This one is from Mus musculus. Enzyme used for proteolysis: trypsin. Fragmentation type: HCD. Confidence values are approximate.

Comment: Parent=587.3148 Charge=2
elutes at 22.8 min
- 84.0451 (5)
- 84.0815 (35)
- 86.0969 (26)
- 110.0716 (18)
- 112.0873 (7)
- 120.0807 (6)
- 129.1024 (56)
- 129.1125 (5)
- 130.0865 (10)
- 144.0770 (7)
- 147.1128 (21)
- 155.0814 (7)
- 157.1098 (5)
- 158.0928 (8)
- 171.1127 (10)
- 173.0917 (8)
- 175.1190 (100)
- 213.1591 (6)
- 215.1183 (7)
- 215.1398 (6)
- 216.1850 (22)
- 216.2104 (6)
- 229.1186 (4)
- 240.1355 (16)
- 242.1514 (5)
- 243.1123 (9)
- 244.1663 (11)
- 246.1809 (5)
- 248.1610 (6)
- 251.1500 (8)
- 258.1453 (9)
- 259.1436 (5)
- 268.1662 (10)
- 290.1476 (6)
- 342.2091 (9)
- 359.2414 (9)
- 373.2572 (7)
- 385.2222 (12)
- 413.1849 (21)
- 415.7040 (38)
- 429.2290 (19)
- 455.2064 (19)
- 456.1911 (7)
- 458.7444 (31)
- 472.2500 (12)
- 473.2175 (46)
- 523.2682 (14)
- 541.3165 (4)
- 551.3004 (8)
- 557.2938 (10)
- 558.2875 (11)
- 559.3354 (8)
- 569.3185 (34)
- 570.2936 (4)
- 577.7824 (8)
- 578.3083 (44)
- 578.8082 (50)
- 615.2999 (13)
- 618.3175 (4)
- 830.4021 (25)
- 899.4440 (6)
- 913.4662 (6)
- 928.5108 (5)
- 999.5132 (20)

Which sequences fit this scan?
KELEDLRDR
Match probability: 0.95

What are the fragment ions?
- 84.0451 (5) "imm. E-H2O"
- 84.0815 (35) "imm. K-NH3"
- 86.0969 (26) "imm. L/I"
- 110.0716 (18) "unknown"
- 112.0873 (7) "imm. R-NH3"
- 120.0807 (6) "unknown"
- 129.1024 (56) "unknown"
- 129.1125 (5) "imm. R"
- 130.0865 (10) "unknown"
- 144.0770 (7) "unknown"
- 147.1128 (21) "unknown"
- 155.0814 (7) "unknown"
- 157.1098 (5) "y1-H2O+"
- 158.0928 (8) "y1-NH3+"
- 171.1127 (10) "unknown"
- 173.0917 (8) "unknown"
- 175.1190 (100) "y1+"
- 213.1591 (6) "unknown"
- 215.1183 (7) "unknown"
- 215.1398 (6) "unknown"
- 216.1850 (22) "unknown"
- 216.2104 (6) "unknown"
- 229.1186 (4) "unknown"
- 240.1355 (16) "b2-H2O+"
- 242.1514 (5) "unknown"
- 243.1123 (9) "unknown"
- 244.1663 (11) "unknown"
- 246.1809 (5) "unknown"
- 248.1610 (6) "unknown"
- 251.1500 (8) "unknown"
- 258.1453 (9) "b2+"
- 259.1436 (5) "unknown"
- 268.1662 (10) "unknown"
- 290.1476 (6) "y2+"
- 342.2091 (9) "unknown"
- 359.2414 (9) "unknown"
- 373.2572 (7) "unknown"
- 385.2222 (12) "int. DLR"
- 413.1849 (21) "unknown"
- 415.7040 (38) "unknown"
- 429.2290 (19) "unknown"
- 455.2064 (19) "unknown"
- 456.1911 (7) "unknown"
- 458.7444 (31) "y7++"
- 472.2500 (12) "unknown"
- 473.2175 (46) "unknown"
- 523.2682 (14) "y8++"
- 541.3165 (4) "y4-H2O+"
- 551.3004 (8) "unknown"
- 557.2938 (10) "unknown"
- 558.2875 (11) "unknown"
- 559.3354 (8) "y4+"
- 569.3185 (34) "unknown"
- 570.2936 (4) "unknown"
- 577.7824 (8) "unknown"
- 578.3083 (44) "precursor-H2O++"
- 578.8082 (50) "precursor-NH3++"
- 615.2999 (13) "b5+"
- 618.3175 (4) "unknown"
- 830.4021 (25) "unknown"
- 899.4440 (6) "unknown"
- 913.4662 (6) "unknown"
- 928.5108 (5) "unknown"
- 999.5132 (20) "b8+"

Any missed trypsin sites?
Missed cleavages: 2; C-terminal to K1 and R7.